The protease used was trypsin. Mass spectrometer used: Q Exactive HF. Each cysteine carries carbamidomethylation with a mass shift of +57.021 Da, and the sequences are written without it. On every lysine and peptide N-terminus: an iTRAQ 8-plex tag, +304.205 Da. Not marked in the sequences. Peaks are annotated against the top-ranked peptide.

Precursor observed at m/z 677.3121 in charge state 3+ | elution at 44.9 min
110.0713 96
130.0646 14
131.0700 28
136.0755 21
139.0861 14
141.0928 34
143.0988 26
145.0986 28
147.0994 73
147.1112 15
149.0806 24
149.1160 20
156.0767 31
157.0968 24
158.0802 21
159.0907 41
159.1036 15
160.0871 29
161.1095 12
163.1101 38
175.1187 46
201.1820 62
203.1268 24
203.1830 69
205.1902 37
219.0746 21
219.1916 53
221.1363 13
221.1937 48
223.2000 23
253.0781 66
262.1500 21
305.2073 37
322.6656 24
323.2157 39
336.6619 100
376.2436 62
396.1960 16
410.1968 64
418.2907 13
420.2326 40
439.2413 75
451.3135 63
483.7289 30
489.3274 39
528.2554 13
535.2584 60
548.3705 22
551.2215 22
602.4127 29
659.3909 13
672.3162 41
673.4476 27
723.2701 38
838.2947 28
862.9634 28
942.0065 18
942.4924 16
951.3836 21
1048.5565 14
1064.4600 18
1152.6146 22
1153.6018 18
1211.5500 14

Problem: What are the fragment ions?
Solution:
m/z 110.0713: Imm-H
m/z 175.1187: y1
m/z 262.1500: y2
m/z 336.6619: b3 2+
m/z 410.1968: b4 2+
m/z 420.2326: b1
m/z 483.7289: b5 2+
m/z 535.2584: b2
m/z 551.2215: y4
m/z 672.3162: b3
m/z 723.2701: y6
m/z 838.2947: y7
m/z 951.3836: y8
m/z 1064.4600: y9
m/z 1211.5500: y10

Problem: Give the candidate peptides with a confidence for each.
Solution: DDHFFLLDGDCESR [99%]

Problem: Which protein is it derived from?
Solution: C-type lectin (C7M84_011515, A0A3R7SPY9), residues 185 to 198.